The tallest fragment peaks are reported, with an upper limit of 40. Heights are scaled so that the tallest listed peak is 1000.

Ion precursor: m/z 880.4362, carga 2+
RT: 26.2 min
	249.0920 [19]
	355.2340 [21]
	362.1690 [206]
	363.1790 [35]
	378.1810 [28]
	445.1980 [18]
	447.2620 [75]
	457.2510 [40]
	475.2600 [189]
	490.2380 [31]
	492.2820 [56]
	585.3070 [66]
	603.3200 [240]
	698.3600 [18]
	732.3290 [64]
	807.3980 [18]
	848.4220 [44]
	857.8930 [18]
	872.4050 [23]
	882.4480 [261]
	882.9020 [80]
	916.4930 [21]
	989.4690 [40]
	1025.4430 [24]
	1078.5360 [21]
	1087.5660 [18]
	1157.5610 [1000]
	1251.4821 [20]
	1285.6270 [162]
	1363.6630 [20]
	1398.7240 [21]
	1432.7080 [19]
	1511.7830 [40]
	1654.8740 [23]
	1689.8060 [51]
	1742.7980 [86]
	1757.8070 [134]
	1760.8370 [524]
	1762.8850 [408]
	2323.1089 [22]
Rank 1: TM[+15.9949]LLQPAGSLGSYSYR
Confidence in the match: very likely, 90%
Next best: none found
Chemical formula: C77H122N20O25S; Calculated mass: 1758.8611 Da; Precursor error: -1.8 ppm; Explained intensity: 52%; Cleavages seen: 6 of 15; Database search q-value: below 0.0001; Order not shown by the fragments: T1-M2, P6-A7, G8-L10, G11-R16
Interpreted peaks: 732.3290: y6 | 989.4690: y9 +GSL | 1157.5610: y11 +PA | 1285.6270: y12 +Q | 1398.7240: y13 +L | 1511.7830: y14 +L | 249.0920: b2 +TM[+15.9949] | 362.1690: b3 +L | 475.2600: b4 +L | 603.3200: b5 +Q | 457.2510: b4-H2O | 585.3070: b5-H2O | 447.2620: a4 | 355.2340: int LLQ

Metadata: The sample under study is from Homo sapiens. Leaflet tissue homogenised in T-PER with protease inhibitors, acetone precipitation, urea, DTT/iodoacetamide, trypsin digestion, C18 ZipTip desalting; nanoUHPLC C18 (Bruker Fifteen column), timsTOF Pro DDA-PASEF, positive mode. Digestion: trypsin.